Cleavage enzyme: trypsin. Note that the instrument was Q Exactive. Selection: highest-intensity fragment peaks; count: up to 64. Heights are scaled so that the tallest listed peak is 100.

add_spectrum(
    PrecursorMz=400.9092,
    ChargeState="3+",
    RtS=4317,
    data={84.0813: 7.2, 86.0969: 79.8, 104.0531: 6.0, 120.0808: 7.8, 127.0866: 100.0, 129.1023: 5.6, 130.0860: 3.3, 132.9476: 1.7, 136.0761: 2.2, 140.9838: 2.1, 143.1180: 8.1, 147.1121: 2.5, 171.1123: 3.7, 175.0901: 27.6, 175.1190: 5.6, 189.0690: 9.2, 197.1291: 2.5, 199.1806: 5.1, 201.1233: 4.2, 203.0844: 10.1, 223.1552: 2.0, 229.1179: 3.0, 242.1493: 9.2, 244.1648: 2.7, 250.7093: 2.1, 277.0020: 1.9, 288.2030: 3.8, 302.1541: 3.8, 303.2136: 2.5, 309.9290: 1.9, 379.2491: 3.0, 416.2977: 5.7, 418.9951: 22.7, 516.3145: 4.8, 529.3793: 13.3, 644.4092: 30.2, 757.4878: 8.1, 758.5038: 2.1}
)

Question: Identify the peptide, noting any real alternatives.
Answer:
1. AMAGLIDLIRK	confident, 99%

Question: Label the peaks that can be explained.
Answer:
84.0813: imm K-NH3
86.0969: imm L/I
104.0531: imm M
129.1023: y1-H2O
130.0860: y1-NH3
143.1180: int(GL-CO)
147.1121: y1
171.1123: int(GL)
175.0901: a2
201.1233: int(ID-CO)
203.0844: b2
229.1179: int(ID)
242.1493: int(AGL)
303.2136: y2
379.2491: y6 2+
416.2977: y3
529.3793: y4
644.4092: y5
757.4878: y6

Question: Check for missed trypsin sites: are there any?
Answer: It contains 1, located after R10.

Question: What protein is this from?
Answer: Pyridoxal phosphate-dependent enzyme, D-cysteine deulfhydrase family protein (BG04_827, A0A0B6AAP6), residues 292 to 302.

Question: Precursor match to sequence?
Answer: The error is -0.2 ppm relative to the theoretical m/z of 400.9093.

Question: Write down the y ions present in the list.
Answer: y1, y2, y3, y4, y5 and y6.